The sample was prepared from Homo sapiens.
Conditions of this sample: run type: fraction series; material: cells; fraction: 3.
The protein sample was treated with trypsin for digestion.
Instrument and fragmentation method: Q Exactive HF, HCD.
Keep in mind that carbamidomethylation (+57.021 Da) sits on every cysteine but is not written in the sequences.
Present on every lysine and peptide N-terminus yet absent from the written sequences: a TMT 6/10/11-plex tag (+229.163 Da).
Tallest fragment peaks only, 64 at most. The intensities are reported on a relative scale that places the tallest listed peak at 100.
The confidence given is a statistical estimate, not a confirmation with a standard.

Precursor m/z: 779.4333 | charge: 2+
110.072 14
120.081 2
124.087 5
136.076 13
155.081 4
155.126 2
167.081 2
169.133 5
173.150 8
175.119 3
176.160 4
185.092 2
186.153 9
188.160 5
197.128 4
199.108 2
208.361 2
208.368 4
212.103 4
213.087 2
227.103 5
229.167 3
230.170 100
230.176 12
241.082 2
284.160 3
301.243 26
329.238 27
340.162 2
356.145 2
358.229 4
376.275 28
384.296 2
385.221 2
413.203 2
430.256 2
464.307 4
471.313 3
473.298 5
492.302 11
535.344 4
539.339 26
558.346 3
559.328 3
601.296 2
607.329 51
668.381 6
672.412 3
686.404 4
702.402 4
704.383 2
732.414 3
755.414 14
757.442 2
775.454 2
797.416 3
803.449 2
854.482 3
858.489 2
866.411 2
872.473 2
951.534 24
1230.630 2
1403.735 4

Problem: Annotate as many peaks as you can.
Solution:
ion	m/z
imm Y	136.076
internal PV-CO	169.133
internal DP-CO	185.092
internal PV	197.128
internal DP	213.087
tag ion	230.170
internal PVS	284.160
a1	301.243
b1	329.238
y1	376.275
internal PVSE	413.203
a2	464.307
b2	492.302
y2	539.339
b3	607.329
y3	668.381
b4	704.383
y4	755.414
a5	775.454
b5	803.449
y5	854.482
b6-H2O	872.473
y6	951.534

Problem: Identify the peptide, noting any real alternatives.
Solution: VYDPVSEYK (confident, 99%)

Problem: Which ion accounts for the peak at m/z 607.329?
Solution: The ion observed at m/z 607.329 is b3. It represents the first 3 residues (VYD), charge 1+.